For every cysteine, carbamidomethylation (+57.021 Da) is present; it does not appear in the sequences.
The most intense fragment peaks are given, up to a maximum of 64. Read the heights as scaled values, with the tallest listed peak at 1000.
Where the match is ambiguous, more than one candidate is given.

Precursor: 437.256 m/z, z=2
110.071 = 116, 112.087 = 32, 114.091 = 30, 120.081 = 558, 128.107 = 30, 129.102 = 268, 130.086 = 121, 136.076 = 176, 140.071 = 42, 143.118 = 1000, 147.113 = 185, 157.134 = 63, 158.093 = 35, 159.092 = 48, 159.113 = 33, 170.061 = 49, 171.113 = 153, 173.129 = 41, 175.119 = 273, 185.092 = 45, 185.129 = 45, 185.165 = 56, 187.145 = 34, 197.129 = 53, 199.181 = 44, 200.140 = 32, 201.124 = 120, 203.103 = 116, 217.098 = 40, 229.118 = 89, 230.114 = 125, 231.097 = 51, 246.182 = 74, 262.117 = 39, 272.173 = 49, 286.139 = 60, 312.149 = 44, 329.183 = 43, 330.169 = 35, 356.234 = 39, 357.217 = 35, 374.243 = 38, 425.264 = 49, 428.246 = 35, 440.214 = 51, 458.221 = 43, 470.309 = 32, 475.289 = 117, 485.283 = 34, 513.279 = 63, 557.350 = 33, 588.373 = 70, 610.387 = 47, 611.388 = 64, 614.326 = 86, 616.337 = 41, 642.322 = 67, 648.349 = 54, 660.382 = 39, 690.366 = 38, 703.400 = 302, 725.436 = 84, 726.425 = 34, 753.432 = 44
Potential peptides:
1) GIDLTQVK, 0.99
PTMs: none
Chemical formula: C38H68N10O13
Share of listed intensity explained: 42%
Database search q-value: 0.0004
Protein match: Dihydrolipoyllysine-residue acetyltransferase component of pyruvate dehydrogenase complex, mitochondrial (DLAT, P10515)
Position in protein: 369-376
Taxon: Homo sapiens
Residues the ladder does not order: G1-I2
Peak assignments: y1 (147.11) | y2 (246.18) | y3 (374.24) | y4 (475.29) | y5 (588.37) | y6 (703.40) | b2 (171.11) | b3 (286.14) | y1-H2O (129.10) | y1-NH3 (130.09) | y3-NH3 (357.22) | a2 (143.12) | int(TQV) (329.18) | int(DLT) (330.17)

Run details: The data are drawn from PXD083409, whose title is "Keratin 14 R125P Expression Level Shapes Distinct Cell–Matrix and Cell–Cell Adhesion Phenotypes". The sample under study is from Homo sapiens. Protease used: trypsin. Measurements were performed with Q Exactive HF as the instrument.